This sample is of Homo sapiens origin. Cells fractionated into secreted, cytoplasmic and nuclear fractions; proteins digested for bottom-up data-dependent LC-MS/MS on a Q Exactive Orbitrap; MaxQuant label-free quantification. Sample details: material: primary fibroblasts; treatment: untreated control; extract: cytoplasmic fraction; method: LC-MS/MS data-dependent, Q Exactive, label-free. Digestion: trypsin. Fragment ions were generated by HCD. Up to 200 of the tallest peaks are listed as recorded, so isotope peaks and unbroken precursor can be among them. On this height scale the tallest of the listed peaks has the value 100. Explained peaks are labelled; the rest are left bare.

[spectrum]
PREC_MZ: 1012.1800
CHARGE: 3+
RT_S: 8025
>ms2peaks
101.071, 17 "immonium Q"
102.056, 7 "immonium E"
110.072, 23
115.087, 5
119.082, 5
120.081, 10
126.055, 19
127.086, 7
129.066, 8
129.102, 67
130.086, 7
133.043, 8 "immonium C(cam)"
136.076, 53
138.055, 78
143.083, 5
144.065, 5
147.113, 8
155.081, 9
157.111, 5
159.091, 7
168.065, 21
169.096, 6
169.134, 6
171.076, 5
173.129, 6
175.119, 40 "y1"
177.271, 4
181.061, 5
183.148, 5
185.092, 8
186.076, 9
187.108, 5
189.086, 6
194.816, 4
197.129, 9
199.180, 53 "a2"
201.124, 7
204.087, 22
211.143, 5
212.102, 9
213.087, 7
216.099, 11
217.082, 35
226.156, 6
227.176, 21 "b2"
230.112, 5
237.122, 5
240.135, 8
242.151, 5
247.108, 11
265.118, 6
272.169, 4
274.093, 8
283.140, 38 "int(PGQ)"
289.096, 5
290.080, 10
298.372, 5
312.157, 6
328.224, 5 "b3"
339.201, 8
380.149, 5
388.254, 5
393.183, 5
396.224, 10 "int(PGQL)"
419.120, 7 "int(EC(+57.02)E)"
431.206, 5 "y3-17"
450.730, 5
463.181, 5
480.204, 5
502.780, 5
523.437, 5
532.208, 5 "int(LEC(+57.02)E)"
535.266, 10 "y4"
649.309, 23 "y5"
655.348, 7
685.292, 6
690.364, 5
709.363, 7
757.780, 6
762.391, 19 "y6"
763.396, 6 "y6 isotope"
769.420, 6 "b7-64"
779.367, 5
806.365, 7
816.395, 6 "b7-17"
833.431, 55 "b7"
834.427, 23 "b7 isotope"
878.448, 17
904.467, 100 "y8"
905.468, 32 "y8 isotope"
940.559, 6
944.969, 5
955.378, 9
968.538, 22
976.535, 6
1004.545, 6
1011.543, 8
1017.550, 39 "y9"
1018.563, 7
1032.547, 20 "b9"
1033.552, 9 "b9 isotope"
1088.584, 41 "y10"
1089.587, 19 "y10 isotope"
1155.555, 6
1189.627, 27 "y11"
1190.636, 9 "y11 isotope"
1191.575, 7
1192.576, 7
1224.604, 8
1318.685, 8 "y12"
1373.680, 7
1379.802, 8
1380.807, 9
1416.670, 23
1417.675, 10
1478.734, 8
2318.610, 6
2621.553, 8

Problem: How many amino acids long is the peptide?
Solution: A total of 27 residues.

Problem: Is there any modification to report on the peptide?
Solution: Yes. Modification entry: oxidation on M5, carbamidomethylation on C15 and carbamidomethylation on C25.

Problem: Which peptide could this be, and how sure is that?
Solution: LITSM(+15.99)RDKAPGQLEC(+57.02)ETAIAALNSC(+57.02)LR (prob. 99%)

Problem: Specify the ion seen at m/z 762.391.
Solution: m/z 762.391 corresponds to y6, i.e. the last 6 residues (LNSCLR), charge 1+.

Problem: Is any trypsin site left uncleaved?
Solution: Total missed: 2 (after R6 and K8).